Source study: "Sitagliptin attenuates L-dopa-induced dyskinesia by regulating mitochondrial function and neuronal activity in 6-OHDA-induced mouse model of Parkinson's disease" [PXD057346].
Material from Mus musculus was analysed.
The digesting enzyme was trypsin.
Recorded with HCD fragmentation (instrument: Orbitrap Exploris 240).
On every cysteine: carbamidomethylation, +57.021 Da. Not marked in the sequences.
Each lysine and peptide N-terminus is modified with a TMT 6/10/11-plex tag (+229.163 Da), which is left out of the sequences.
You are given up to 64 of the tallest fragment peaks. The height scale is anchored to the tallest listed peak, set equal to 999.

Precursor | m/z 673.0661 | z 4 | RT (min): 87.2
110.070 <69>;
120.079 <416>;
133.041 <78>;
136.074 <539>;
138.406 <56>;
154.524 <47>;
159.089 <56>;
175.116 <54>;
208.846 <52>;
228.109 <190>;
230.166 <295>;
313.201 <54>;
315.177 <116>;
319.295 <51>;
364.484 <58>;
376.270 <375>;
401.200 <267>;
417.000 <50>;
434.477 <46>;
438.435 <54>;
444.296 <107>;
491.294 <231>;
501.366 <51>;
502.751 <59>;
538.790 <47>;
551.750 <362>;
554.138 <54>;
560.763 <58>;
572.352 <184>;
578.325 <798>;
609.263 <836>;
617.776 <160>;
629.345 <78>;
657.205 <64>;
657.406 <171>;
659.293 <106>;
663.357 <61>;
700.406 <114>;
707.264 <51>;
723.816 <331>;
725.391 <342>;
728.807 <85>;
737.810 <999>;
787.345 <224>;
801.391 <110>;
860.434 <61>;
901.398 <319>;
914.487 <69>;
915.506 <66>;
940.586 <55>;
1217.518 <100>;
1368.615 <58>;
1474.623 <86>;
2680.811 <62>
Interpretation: GRADGDWDDQEVLDYFSDK
Reliability: 99%
Could also be: none
Chemical formula: C112[13C]8H175N27[15N]2O41 | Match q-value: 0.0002 | Protein: Bcl-2-associated transcription factor 1 (Bclaf1, Q8K019) | Taxon: Mus musculus | Precursor neutral mass: 2688.235 Da
Fragment matches:
110.070 <69> none;
120.079 <416> immonium F;
133.041 <78> none;
136.074 <539> immonium Y;
138.406 <56> none;
154.524 <47> none;
159.089 <56> immonium W;
175.116 <54> none;
208.846 <52> none;
228.109 <190> none;
230.166 <295> cleaved tag;
313.201 <54> none;
315.177 <116> b4++;
319.295 <51> none;
364.484 <58> none;
376.270 <375> y1;
401.200 <267> b6++;
417.000 <50> none;
434.477 <46> none;
438.435 <54> none;
444.296 <107> none;
491.294 <231> y2;
501.366 <51> none;
502.751 <59> none;
538.790 <47> none;
551.750 <362> b8++;
554.138 <54> none;
560.763 <58> none;
572.352 <184> none;
578.325 <798> y3;
609.263 <836> b9++;
617.776 <160> none;
629.345 <78> b4;
657.205 <64> none;
657.406 <171> none;
659.293 <106> none;
663.357 <61> none;
700.406 <114> none;
707.264 <51> none;
723.816 <331> none;
725.391 <342> y4;
728.807 <85> b11-H2O++;
737.810 <999> b11++;
787.345 <224> b12++;
801.391 <110> b6;
860.434 <61> none;
901.398 <319> b14++;
914.487 <69> none;
915.506 <66> none;
940.586 <55> none;
1217.518 <100> b9;
1368.615 <58> none;
1474.623 <86> b11;
2680.811 <62> none